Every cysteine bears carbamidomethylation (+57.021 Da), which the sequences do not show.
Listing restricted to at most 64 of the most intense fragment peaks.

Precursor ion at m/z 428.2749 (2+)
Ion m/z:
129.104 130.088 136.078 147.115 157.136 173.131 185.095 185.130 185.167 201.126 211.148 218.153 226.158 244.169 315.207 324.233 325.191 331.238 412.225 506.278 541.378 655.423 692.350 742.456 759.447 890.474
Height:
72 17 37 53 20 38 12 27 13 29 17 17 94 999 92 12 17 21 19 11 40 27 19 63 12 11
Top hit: ISNPIIAK
Certainty: very high
Other candidates: n/a
PTMs: none | Formula: C39H70N10O11 | Theoretical neutral mass: 854.5226 Da | Intensity explained: 22% | Cleavages seen: 7 of 7 | Protein match: Arginine--tRNA ligase (argS, A0AAW8RDA5) | Observed mass: 854.535 Da | Order not shown by the fragments: none
What each peak is:
| m/z | ion |
|---|---|
| 147.115 | y1 |
| 218.153 | y2 |
| 331.238 | y3 |
| 541.378 | y5 |
| 655.423 | y6 |
| 742.456 | y7 |
| 201.126 | b2 |
| 412.225 | b4 |
| 129.104 | y1-H2O |
| 130.088 | y1-NH3 |
| 173.131 | a2 |

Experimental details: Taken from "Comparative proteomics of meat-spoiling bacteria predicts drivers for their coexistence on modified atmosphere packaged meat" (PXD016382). The sample: material: bacterial cells; medium: meat simulation medium; time: exponential growth phase. The proteins underwent trypsin digestion. Setup: Q Exactive HF-X, HCD.